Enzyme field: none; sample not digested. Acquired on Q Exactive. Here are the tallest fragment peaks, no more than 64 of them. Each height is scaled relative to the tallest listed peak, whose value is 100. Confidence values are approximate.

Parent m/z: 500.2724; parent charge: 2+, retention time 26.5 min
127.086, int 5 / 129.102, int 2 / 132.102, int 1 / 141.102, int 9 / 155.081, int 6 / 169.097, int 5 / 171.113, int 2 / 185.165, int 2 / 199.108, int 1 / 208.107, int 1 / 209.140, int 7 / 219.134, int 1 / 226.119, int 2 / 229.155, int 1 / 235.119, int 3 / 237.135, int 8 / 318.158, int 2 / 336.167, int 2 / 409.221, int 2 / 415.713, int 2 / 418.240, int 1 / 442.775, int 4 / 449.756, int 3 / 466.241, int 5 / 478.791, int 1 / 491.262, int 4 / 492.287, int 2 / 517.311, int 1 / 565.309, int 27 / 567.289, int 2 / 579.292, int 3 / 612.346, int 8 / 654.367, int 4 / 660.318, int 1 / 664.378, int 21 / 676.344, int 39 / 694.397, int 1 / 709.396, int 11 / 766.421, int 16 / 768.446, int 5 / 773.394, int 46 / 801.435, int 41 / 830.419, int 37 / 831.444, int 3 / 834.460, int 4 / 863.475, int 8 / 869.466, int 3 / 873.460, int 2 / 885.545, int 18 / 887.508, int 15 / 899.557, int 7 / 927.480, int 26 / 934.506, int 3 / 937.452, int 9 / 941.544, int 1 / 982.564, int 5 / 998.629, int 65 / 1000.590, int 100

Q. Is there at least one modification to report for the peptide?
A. No, none.

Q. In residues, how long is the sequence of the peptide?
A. Number of residues: 9.

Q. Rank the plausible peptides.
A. TPHVVGSRF
How sure: 99%

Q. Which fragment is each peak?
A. 171.113 (a2); 199.108 (b2); 318.158 (b3-H2O); 336.167 (b3); 409.221 (y3); 466.241 (y4); 491.262 (prec-H2O++); 565.309 (y5); 664.378 (y6); 801.435 (y7); 834.460 (b8)